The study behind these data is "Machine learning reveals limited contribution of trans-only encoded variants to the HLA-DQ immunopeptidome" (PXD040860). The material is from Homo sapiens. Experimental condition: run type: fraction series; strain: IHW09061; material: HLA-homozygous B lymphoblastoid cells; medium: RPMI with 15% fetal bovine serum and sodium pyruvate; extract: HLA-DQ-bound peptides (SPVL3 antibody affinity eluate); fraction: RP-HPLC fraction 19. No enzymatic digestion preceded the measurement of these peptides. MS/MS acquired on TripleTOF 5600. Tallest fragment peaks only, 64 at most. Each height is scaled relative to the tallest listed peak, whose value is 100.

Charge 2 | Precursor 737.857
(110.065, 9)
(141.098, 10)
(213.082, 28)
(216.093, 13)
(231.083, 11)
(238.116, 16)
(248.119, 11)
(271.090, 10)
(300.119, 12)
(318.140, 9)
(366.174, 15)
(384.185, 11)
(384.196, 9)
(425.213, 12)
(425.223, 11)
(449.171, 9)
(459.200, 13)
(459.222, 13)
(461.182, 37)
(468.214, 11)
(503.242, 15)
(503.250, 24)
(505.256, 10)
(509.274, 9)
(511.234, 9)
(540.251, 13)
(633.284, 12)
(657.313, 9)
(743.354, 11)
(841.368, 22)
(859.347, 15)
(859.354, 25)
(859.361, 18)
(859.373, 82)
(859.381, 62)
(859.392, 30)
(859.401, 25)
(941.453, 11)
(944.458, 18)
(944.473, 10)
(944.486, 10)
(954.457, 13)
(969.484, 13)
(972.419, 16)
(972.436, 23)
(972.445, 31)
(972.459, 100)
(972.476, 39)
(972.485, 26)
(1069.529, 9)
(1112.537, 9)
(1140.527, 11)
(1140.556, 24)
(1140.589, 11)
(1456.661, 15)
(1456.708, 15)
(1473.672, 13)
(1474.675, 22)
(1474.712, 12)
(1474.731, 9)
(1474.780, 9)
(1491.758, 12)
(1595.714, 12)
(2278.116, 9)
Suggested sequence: ISDHSFGDIPASQT (confidence 90%)
Mods: none | Molecular formula: C63H95N17O24 | Matched intensity: 18% | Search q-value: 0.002 | Protein: Rab GTPase-activating protein 1-like (RABGAP1L, Q5R372) | Position in protein: 83-96 | Observed mass: 1473.699 Da | Order not fixed by the main ion series: I1-S5, F6-D8, Q13-T14
Explained peaks: {"248.12": "y2 +QT", "503.25": "y5 +PAS", "540.25": "b5", "859.36": "b8 +FGD", "972.45": "b9 +I", "1069.53": "b10 +P", "1140.53": "b11 +A", "318.14": "y3-NH3", "841.37": "b8-H2O", "954.46": "b9-H2O", "944.46": "a9", "1112.54": "a11", "1474.68": "precursor"}